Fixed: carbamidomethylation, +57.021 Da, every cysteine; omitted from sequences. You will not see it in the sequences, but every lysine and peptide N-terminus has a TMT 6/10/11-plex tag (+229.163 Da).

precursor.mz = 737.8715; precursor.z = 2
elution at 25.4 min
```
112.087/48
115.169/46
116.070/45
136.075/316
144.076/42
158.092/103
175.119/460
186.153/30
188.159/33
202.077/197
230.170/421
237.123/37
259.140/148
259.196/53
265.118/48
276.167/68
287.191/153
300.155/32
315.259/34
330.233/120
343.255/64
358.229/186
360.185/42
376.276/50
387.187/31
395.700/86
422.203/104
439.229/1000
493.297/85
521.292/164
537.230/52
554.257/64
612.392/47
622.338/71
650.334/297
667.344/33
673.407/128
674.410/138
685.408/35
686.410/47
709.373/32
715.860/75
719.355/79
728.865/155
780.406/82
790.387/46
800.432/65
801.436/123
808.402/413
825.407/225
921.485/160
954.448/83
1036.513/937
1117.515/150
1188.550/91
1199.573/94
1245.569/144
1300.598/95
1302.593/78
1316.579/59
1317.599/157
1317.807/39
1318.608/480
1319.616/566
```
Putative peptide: GAYESALDYTR
Estimated probability: 0.99
Modified residues: only the fixed ones | Chemical formula: C62[13C]4H100N15[15N]O22 | Calculated monoisotopic mass: 1473.7303 Da | Error: -1.2 ppm | Explained intensity: 69%
Peak identities:
- immonium R-NH3, 112.09
- immonium Y, 136.08
- y1-NH3, 158.09
- y1, 175.12
- whole tag, 230.17
- internal YT-CO, 237.12
- y2-NH3, 259.14
- a1, 259.20
- internal YT, 265.12
- y2, 276.17
- b1, 287.19
- internal ALD, 300.16
- a2, 330.23
- b2, 358.23
- internal SALD, 387.19
- y3-NH3, 422.20
- y3, 439.23
- a3, 493.30
- b3, 521.29
- y4-NH3, 537.23
- y4, 554.26
- a4, 622.34
- b4, 650.33
- y5, 667.34
- b5-H2O, 719.36
- prec-H2O^2, 728.87
- a6, 780.41
- b6-H2O, 790.39
- b6, 808.40
- y7, 825.41
- b7, 921.49
- y8, 954.45
- b8, 1036.51
- y9, 1117.52
- y10, 1188.55
- b9, 1199.57

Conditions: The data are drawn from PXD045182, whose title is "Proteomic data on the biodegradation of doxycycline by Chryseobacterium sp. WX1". Species sampled: Chryseobacterium sp. P567. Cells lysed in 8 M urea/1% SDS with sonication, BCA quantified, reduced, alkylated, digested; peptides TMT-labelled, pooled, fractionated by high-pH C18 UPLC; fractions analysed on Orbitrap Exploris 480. Sample details: strain: WX1; material: cells; time: 24 h; medium: doxycycline degradation medium. The peptides result from digestion with trypsin. Spectra from Orbitrap Exploris 480, fragmentation method HCD.